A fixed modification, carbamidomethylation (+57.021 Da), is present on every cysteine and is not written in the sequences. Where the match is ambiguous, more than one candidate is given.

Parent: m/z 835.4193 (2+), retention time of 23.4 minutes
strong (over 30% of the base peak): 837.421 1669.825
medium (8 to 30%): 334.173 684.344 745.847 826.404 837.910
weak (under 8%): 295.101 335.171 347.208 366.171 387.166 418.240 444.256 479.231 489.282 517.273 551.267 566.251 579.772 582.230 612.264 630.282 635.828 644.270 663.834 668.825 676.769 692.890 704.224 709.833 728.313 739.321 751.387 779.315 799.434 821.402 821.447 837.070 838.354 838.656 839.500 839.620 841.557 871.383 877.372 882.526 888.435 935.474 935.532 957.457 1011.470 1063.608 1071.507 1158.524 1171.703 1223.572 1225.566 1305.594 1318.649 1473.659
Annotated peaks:
y3	347.208
y4	418.240
y6	684.344
y7	821.402
y11	1223.572
y12^2	668.825
b3	334.173
y12-H2O	1318.649
precursor-H2O^2	826.404
precursor	1669.825
Rank 1: VAYLSSDLHEHATAR (confidence 90%)
Elemental formula: C72H112N22O24
Calculated mass: 1668.8220 Da
Backbone bonds with an ion: 6 of 14
Protein match: protein O-GlcNAc transferase (CCNA_03834, A0A0H3CG57)
Position in protein: 249-263
Species: Caulobacter vibrioides
Observed mass: 1668.824 Da

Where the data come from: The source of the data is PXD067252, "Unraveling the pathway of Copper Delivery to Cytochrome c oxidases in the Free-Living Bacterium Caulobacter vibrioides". Material from Caulobacter vibrioides NA1000 was analysed. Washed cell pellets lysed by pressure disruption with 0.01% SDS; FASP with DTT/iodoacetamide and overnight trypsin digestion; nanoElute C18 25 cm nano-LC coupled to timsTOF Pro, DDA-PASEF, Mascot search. Recorded for this sample: strain: NA1000; material: whole cells. Protease used: trypsin. Source instrument: timsTOF Pro.